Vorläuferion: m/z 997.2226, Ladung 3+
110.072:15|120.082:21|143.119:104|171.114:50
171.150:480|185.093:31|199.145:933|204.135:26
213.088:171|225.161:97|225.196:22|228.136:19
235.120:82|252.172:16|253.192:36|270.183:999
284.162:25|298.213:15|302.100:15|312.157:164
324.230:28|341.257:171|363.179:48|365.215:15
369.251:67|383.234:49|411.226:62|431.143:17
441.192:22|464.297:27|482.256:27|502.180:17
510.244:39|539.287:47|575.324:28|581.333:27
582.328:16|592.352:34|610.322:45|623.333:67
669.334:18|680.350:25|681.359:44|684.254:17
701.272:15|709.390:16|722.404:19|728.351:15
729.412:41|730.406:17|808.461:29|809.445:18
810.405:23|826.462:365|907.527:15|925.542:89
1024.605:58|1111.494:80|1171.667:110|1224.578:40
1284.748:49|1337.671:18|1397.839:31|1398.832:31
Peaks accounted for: y(2) 204.135 | y(5) 592.352 | y(6) 729.412 | y(7) 826.462 | y(9) 1024.605 | y(10) 1171.667 | y(11) 1284.748 | y(12) 1397.839 | b(2) 199.145 | b(3) 270.183 | b(4) 369.251 | b(6) 581.333 | b(9) 907.527 | y(5)-NH3 575.324 | b(3)-H2O 252.172 | a(2) 171.150 | a(4) 341.257 | internal VA-CO 143.119 | internal VA 171.114 | internal PD-CO 185.093 | internal PD 213.088 | internal VQ 228.136 | internal PH 235.120 | internal DAD 302.100 | internal VPD 312.157 | internal PHQ 363.179 | internal VPDV 411.226 | internal EDAD 431.143 | internal PDVVQ 539.287 | internal PDVVQA 610.322 | internal PHQFI 623.333 | internal PHQFIG 680.350 | immonium H 110.072 | immonium F 120.082 | y(12) iso1 1398.832
Suggested sequence: VVAVPDVVQAAEDADILIFVVPHQFIGK
Confidence: confident
Could also be: none
Chemical formula: C140H221N33O39; Intensity explained: 83%; Bond coverage: 13 of 27; Protein: Glycerol-3-phosphate dehydrogenase [NAD(+)], cytoplasmic (GPD1, P21695)

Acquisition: Organism(s): Homo sapiens. Dissociation method: HCD.